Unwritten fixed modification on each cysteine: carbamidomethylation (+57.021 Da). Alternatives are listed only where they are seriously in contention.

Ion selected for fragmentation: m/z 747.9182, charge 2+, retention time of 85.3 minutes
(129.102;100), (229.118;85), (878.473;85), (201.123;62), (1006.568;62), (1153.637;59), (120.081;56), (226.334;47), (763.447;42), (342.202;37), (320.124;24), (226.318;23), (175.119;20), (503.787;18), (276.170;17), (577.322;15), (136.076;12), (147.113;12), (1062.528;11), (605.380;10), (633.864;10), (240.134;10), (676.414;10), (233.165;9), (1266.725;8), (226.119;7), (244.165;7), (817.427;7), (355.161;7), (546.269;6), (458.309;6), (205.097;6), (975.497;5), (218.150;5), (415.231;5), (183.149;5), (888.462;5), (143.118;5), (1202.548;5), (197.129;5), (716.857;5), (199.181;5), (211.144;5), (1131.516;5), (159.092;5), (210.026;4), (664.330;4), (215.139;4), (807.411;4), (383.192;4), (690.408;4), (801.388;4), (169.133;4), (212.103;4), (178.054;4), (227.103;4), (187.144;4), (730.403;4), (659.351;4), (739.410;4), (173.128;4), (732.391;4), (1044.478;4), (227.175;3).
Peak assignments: 175.119 -> y1; 458.309 -> y4; 605.380 -> y5; 676.414 -> y6; 763.447 -> y7; 878.473 -> y8; 1006.568 -> y9; 503.787 -> y9²⁺; 1153.637 -> y10; 577.322 -> y10²⁺; 1266.725 -> y11; 633.864 -> y11²⁺; 690.408 -> y12²⁺; 229.118 -> b2; 342.202 -> b3; 732.391 -> b6; 201.123 -> a2; 739.410 -> precursor-NH3²⁺; 199.181 -> internal LL-CO; 205.097 -> internal FG; 227.175 -> internal LL; 276.170 -> internal FK; 120.081 -> imm. F
Interpretation: DLLFKDSAFGLLR [secure]
Monoisotopic mass: 1493.8242 Da | Error: -1.6 ppm | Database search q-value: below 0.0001 | Precursor neutral mass: 1493.822 Da
Likely also present: EKDLTEVSTLKDLFGLASNEHDLSMAK, 4+, precursor 748.63. Ions: 147.113 -> y1; 218.150 -> y2; 664.330 -> y6; 801.388 -> y7; 1044.478 -> y9; 1131.516 -> y10; 1202.548 -> y11

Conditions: The sample derives from Rattus norvegicus. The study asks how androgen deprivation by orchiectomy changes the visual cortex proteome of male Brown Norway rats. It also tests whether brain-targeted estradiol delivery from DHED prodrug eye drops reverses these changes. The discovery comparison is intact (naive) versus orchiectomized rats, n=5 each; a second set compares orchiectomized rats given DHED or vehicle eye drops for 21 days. Digestion: trypsin. Spectra were acquired on Orbitrap Exploris 480.